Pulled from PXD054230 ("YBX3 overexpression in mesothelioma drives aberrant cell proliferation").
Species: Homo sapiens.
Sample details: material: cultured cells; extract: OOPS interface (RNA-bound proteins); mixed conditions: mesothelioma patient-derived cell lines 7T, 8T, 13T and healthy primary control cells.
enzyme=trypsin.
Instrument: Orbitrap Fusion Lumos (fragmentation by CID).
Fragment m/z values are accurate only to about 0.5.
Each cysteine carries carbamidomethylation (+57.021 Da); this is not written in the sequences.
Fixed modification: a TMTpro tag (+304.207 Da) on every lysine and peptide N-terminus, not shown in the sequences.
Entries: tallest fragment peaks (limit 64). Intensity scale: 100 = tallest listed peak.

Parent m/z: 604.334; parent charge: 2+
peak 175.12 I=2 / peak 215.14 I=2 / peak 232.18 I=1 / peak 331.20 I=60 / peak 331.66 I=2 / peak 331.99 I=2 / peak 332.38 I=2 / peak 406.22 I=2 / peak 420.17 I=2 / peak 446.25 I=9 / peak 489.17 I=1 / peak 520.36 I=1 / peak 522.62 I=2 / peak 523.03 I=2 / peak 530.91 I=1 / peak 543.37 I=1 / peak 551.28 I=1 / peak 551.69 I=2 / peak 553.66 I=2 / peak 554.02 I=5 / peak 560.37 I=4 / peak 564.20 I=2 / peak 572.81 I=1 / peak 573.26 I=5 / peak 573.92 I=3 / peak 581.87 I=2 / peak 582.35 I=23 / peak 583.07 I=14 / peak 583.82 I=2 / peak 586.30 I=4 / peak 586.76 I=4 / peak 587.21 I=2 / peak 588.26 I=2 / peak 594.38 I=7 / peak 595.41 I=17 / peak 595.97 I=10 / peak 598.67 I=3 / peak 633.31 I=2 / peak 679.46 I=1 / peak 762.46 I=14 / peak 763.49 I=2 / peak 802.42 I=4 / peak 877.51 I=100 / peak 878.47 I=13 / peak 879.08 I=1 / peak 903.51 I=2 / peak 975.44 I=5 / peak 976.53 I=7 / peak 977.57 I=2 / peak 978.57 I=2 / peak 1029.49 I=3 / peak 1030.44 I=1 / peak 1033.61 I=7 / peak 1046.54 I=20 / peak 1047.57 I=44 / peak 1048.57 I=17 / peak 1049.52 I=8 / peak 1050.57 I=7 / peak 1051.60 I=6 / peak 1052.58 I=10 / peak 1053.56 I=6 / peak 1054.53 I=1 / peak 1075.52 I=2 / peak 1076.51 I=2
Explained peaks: 175.12 is y1+; 232.18 is y2+; 331.20 is y3+; 446.25 is y4+; 802.42 is y7+; 633.31 is b3+; 762.46 is b4+; 877.51 is b5+; 976.53 is b6+; 1033.61 is b7+; 215.14 is y2-NH3+; 595.41 is parent-H2O++; 763.49 is b4+ isotope; 878.47 is b5+ isotope; 977.57 is b6+ isotope
Possible sequences:
1. TNLEDVGR (almost certain)
Intensity explained: 49%; Source protein: Elongation factor Ts, mitochondrial (TSFM, P43897); Residues: 247-254; Species: Homo sapiens; Observed mass: 1206.653 Da; Order not fixed by the main ion series: N2-L3